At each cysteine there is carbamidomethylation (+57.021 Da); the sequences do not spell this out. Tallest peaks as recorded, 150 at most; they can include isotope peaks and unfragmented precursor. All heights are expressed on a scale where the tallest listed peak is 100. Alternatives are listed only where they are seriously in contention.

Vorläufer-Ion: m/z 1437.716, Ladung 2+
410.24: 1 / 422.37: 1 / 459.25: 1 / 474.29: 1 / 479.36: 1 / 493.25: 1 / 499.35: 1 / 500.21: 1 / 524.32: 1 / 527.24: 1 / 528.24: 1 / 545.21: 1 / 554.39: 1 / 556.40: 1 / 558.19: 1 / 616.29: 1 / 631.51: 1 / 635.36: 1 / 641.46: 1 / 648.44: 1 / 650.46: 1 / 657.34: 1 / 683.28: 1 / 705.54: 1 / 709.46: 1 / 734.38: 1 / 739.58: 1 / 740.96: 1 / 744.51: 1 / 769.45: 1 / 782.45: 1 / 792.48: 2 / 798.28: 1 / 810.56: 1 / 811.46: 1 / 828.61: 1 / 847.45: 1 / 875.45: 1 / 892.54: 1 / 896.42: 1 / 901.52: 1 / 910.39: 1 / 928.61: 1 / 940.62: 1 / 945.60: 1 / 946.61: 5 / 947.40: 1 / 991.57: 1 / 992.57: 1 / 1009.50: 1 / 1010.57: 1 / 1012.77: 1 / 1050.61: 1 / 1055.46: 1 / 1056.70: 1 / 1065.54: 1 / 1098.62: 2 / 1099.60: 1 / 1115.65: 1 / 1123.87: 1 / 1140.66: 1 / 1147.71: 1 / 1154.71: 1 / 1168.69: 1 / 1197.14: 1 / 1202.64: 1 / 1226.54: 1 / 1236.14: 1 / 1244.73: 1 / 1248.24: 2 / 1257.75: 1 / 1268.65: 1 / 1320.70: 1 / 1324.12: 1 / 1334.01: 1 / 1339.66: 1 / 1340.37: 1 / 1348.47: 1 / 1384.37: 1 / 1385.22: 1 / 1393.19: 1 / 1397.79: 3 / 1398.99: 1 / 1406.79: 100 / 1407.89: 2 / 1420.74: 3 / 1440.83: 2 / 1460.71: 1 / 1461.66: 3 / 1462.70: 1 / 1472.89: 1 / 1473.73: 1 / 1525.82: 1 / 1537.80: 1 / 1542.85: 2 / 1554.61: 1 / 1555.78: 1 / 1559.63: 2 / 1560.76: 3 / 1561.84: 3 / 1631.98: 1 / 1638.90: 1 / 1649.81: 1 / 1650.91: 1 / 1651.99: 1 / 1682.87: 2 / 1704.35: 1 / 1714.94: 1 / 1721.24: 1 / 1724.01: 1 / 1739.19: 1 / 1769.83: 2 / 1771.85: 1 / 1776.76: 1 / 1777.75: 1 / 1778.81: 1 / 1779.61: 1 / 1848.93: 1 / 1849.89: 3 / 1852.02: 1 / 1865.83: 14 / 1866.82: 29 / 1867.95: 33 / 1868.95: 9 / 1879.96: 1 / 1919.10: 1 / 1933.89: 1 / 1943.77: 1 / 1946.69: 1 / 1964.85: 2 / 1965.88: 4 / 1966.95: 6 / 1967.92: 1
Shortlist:
#1 YM(ox)ATSQVLVPSKDVLQGTEEYLVCK (prob. 60%)
Observed mass: 2873.417 Da
Marked peaks:
1420.74  y12-H2O
1865.83  y16
1964.85  y17

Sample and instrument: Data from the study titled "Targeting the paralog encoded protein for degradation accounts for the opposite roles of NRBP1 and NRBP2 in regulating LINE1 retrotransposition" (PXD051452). The sample comes from Homo sapiens. Sample conditions: strain: MCF-7; material: cells; extract: immunoprecipitate, in-gel trypsin digest. The peptides result from digestion with trypsin. Fragment m/z values are accurate only to about 0.5.